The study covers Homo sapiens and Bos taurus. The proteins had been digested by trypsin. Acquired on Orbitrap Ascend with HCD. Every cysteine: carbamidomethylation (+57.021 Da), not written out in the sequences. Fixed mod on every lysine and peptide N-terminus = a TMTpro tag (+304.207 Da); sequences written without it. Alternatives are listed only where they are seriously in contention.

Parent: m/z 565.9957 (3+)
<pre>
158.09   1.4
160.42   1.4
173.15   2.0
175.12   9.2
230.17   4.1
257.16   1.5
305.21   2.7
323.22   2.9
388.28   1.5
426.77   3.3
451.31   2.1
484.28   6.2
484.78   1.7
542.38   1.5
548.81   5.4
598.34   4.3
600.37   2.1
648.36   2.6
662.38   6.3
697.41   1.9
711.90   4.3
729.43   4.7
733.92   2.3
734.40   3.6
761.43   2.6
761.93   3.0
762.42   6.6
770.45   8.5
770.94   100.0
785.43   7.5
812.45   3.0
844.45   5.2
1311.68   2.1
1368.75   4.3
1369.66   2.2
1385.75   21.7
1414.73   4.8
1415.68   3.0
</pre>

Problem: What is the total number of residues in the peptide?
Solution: A total of 9 residues.

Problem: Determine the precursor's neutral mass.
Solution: That works out to 1694.965 Da: (m/z − 1.00728) × 3.

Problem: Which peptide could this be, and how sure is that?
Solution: {"KDDEVQVVR": "secure"}

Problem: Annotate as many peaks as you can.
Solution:
mz,ion
158.09,y1-NH3
175.12,y1
257.16,y2-NH3
305.21,whole tag
426.77,b2^2
484.28,b3^2
548.81,b4^2
598.34,b5^2
600.37,y5
662.38,b6^2
711.90,b7^2
729.43,y6
761.43,b8^2
761.93,b8^2+i
844.45,y7

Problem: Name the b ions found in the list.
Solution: b2, b3, b4, b5, b6, b7 and b8.

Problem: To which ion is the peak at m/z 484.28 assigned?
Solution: You are looking at b3^2 at m/z 484.28, which corresponds to the first 3 residues (KDD), charge 2+.